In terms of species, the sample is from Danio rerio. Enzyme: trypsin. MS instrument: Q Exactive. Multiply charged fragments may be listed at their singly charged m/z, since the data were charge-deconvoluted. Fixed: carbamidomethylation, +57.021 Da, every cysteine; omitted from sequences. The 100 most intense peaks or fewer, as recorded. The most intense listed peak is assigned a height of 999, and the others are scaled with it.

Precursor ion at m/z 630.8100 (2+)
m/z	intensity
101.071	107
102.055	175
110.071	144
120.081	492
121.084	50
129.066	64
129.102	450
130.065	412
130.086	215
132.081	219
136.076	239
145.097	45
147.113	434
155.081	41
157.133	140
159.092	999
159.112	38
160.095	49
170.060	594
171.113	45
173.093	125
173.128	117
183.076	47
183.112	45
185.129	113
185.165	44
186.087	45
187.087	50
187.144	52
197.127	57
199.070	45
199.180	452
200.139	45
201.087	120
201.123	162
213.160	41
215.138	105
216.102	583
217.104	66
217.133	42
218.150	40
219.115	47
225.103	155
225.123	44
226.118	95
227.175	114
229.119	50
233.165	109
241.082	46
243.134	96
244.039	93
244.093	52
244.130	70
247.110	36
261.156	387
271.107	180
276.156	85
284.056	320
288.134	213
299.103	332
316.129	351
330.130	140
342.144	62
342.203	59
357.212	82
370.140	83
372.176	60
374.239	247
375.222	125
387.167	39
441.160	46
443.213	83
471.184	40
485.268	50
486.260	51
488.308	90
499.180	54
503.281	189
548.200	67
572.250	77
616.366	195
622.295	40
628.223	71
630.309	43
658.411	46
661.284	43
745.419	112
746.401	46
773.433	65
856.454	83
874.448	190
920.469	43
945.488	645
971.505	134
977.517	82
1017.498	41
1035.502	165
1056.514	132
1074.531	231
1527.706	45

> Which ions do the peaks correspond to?
imm E = 102.06 | y1-H2O = 129.10 | y1-NH3 = 130.09 | y1 = 147.11 | imm W = 159.09 | imm W 13C = 160.10 | y2-NH3 = 244.13 | y2 = 261.16 | a2 = 288.13 | b2 = 316.13 | EAE internal = 330.13 | y3-NH3 = 357.21 | EEI internal = 372.18 | y3 = 374.24 | b3 = 387.17 | AEEI internal = 443.21 | y4-H2O = 485.27 | y4-NH3 = 486.26 | y4 = 503.28 | y5 = 616.37 | parent-NH3^2 = 622.30 | y7 = 874.45 | y8 = 945.49 | y9-H2O = 1056.51 | y9 = 1074.53

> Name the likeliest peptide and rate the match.
WEAEEIELNK - 99%

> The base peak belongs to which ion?
mz=159.092; ion=imm W; description=the immonium ion of tryptophan